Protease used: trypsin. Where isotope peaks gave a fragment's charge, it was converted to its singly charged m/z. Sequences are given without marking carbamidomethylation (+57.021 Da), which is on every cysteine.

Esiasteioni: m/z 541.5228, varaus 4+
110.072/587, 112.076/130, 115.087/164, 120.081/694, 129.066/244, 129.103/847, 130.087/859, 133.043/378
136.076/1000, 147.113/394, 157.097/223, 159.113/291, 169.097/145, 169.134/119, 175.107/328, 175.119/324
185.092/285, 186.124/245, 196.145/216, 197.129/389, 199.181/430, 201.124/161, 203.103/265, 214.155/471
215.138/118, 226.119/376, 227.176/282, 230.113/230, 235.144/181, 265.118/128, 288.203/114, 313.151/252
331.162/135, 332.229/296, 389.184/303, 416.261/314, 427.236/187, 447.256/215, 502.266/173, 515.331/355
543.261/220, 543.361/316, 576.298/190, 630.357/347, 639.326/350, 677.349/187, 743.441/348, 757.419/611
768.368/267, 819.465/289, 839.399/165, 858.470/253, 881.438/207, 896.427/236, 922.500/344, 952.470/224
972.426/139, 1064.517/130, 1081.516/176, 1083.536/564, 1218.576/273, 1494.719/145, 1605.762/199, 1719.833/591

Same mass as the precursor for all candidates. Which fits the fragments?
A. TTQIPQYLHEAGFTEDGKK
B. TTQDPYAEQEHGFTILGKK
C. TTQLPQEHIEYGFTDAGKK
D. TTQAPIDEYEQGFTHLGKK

A fits best. b and y ion matches: 13 for A, 4 for B, 6 for C and 5 for D.

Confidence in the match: firm, 99%
Fragment annotation:
mz,ion
147.11,y1
332.23,y3
447.26,y4
576.30,y5
677.35,y6
881.44,y8
952.47,y9
1081.52,y10
1218.58,y11
1494.72,y13
1719.83,y15
203.10,b2
331.16,b3
129.10,y1-H2O
130.09,y1-NH3
1605.76,y14-NH3
185.09,b2-H2O
313.15,b3-H2O
175.11,a2
389.18,int. PQY
502.27,int. IPQY
543.26,int. YLHE
639.33,int. PQYLH
768.37,int. PQYLHE
110.07,immonium H
120.08,immonium F
136.08,immonium Y